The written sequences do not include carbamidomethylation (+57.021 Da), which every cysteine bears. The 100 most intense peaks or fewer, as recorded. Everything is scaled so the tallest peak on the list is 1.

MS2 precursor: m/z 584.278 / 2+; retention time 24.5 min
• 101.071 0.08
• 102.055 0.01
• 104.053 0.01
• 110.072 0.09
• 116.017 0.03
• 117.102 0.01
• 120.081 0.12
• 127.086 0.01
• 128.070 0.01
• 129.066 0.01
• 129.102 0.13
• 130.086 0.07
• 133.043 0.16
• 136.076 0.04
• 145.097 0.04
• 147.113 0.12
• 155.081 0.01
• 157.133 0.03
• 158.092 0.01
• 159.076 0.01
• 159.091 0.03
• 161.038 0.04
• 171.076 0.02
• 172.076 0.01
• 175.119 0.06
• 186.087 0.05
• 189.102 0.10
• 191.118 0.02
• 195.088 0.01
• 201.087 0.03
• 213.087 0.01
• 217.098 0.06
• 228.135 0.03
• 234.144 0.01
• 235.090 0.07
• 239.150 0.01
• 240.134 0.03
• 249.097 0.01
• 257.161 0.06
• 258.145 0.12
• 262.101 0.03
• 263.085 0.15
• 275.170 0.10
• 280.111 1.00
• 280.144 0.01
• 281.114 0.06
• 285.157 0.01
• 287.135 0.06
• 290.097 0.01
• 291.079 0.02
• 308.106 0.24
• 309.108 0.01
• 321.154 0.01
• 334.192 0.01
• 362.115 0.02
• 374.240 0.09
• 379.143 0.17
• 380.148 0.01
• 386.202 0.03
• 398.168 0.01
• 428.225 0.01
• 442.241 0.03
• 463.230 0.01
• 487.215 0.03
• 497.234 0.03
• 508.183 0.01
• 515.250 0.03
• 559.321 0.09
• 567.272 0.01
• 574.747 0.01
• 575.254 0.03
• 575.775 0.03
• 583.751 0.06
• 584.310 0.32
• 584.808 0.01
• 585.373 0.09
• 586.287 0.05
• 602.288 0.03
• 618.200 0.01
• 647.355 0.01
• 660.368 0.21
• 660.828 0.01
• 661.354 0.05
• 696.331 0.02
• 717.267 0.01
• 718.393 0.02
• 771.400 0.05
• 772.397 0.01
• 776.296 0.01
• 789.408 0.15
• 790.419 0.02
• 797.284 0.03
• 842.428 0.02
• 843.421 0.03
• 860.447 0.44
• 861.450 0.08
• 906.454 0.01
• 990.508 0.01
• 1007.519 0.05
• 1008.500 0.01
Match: CFAETGQVQK
Match confidence: very strong, 99%
Not ruled out: none
Modifications: only the fixed ones
Chemical formula: C49H78N14O17S
Calculated monoisotopic mass: 1166.5390 Da
Explained intensity: 66%
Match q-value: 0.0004
Protein: Clathrin heavy chain 1 (CLTC, Q00610)
Protein's organism: Homo sapiens
Observed mass: 1166.541 Da
Peptide ends: one end was not made by the enzyme
Annotation:
101.071 Imm-Q
102.055 Imm-E
120.081 Imm-F
129.102 y1-H2O
130.086 y1-NH3
133.043 a1
147.113 y1
158.092 int. GQ-CO
159.076 int. TG
186.087 int. GQ
201.087 int. AE
228.135 int. QV
257.161 y2-H2O
258.145 y2-NH3
275.170 y2
280.111 a2
281.114 a2 iso1
285.157 int. GQV
287.135 int. TGQ
290.097 b2-H2O
308.106 b2
309.108 b2 iso1
374.240 y3
379.143 b3
380.148 b3 iso1
386.202 y7-H2O(2+)
508.183 b4
559.321 y5
660.368 y6
771.400 y7-H2O
772.397 y7-H2O iso1
776.296 b7-H2O
789.408 y7
843.421 y8-NH3
860.447 y8
861.450 y8 iso1
1007.519 y9

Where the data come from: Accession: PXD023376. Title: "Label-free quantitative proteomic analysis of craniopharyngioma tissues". In terms of species, the sample is from Homo sapiens. Sample details: material: tumor tissue; clinical group: adamantinomatous craniopharyngioma. Protease used: trypsin. How were the spectra acquired? On Q Exactive Plus, using HCD.